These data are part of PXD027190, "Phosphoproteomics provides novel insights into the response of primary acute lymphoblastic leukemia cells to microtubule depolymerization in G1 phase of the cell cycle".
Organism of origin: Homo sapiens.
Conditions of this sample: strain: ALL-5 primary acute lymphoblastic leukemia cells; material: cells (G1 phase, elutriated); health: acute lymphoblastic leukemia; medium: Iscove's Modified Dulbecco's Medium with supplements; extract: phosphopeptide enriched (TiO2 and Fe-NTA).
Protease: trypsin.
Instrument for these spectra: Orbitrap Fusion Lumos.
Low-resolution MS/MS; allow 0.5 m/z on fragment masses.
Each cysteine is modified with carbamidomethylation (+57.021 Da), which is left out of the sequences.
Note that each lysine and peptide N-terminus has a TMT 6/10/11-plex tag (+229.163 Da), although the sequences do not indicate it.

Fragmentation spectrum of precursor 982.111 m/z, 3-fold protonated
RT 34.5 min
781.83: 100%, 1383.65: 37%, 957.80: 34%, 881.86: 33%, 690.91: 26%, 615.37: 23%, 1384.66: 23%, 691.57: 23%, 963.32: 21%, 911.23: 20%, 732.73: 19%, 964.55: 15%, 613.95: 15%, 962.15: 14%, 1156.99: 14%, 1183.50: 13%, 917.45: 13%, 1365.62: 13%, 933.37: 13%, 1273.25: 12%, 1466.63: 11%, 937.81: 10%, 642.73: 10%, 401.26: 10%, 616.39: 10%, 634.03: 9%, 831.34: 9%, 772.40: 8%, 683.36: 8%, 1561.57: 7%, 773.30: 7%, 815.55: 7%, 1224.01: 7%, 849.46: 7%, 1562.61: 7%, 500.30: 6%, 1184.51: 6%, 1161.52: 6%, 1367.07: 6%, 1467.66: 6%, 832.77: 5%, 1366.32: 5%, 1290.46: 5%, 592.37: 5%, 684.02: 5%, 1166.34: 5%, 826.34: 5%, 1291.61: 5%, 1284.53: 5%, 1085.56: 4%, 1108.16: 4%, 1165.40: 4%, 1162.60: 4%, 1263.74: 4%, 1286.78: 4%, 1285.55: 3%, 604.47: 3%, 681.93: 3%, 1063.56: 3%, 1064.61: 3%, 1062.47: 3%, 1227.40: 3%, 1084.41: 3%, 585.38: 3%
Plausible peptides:
  S(+79.97)NSIDGSNVTVT(+79.97)PGPGEQTVDVEPR: 35%
  SNS(+79.97)IDGSNVTVT(+79.97)PGPGEQTVDVEPR: 30%
  S(+79.97)NSIDGSNVT(+79.97)VTPGPGEQTVDVEPR: 15%
  SNS(+79.97)IDGSNVT(+79.97)VTPGPGEQTVDVEPR: 10%
These differ only in where the modification sits.
Species: Homo sapiens
Peaks accounted for under the best match: 401.26 -> y3 +EPR; 615.37 -> y5 +DV; 815.55 -> y7 +TV; 613.95 -> y11^2+; 690.91 -> y13^2+ +PG; 1561.57 -> y14 +T(+79.97); 881.86 -> y16^2+ +TV; 826.34 -> b5; 1084.41 -> b8 +GSN; 1183.50 -> b9 +V; 1284.53 -> b10 +T; 1383.65 -> b11 +V; 681.93 -> y13-18^2+; 732.73 -> y14-98^2+; 772.40 -> y14-18^2+; 832.77 -> y16-98^2+; 1085.56 -> b9-98; 1365.62 -> b11-18; 1466.63 -> b12-98; 1263.74 -> b22-18^2+; 642.73 -> y12^2+ or b10^2+; 781.83 -> y14^2+ or y15-98^2+; 831.34 -> b13^2+ or y15^2+; 1156.99 -> b20-18^2+ or b20-17^2+; 616.39 -> y5 13C; 1184.51 -> b9 13C; 1384.66 -> b11 13C; 1467.66 -> b12-98 13C; 1562.61 -> y14 13C